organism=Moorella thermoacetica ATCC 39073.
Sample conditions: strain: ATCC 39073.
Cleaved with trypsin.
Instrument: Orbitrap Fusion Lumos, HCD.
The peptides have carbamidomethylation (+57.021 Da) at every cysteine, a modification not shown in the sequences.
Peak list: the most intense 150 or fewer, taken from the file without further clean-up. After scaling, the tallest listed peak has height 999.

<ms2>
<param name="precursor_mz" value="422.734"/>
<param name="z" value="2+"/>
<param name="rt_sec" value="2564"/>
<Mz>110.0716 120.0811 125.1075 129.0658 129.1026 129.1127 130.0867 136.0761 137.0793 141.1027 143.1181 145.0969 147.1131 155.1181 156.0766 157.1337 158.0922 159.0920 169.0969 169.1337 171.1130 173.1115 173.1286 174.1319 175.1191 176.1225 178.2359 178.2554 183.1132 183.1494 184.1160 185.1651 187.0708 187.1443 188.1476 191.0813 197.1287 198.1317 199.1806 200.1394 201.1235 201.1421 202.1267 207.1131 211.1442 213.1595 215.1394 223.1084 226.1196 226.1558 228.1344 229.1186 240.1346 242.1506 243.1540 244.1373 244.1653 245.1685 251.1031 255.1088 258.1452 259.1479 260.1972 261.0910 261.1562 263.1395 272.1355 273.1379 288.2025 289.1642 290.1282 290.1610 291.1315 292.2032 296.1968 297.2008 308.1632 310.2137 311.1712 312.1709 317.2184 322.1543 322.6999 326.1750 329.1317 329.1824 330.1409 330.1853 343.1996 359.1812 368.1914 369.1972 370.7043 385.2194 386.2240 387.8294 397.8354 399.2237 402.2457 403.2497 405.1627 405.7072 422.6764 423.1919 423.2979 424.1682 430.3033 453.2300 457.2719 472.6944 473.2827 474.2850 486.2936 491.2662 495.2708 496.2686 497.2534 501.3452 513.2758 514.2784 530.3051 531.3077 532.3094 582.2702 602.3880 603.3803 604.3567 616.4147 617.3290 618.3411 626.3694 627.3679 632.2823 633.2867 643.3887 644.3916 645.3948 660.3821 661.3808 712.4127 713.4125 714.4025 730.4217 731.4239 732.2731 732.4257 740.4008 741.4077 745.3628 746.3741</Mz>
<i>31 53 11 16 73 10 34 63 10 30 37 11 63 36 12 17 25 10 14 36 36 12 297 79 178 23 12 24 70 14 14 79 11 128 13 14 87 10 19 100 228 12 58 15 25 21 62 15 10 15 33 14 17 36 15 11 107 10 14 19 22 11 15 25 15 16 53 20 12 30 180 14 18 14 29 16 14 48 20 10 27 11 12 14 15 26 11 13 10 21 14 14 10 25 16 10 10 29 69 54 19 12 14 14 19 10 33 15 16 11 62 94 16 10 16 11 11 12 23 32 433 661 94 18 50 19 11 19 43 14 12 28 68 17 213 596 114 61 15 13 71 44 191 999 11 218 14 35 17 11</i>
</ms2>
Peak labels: 730.42 is y(6); 244.17 is y(2); 200.14 is a(2); 129.10 is y(1)-H2O; 147.11 is y(1); 617.33 is y(5); 130.09 is y(1)-NH3; 228.13 is b(2); 359.18 is b(3); 486.29 is y(4); 226.16 is y(2)-H2O; 712.41 is y(6)-H2O; 201.14 is a(2) isotope; 245.17 is y(2) isotope
ID: NIMEIPK
P(correct): 0.90
Not ruled out: none found
Monoisotopic mass: 843.4524 Da
Share of listed intensity explained: 9%
Bond coverage: 5 of 6
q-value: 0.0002
From protein: Large ribosomal subunit protein uL5 (rplE, Q2RFQ9)
Position in protein: 24-30
Species: Moorella thermoacetica
Measured neutral mass: 843.453 Da
Residues the ladder does not order: E4-I5
Probable second peptide in the scan: ISLGALNR/2 at m/z 422.26, with 175.12 is y(1); 201.12 is b(2); 289.16 is y(2); 402.25 is y(3); 473.28 is y(4); 530.31 is y(5); 643.39 is y(6)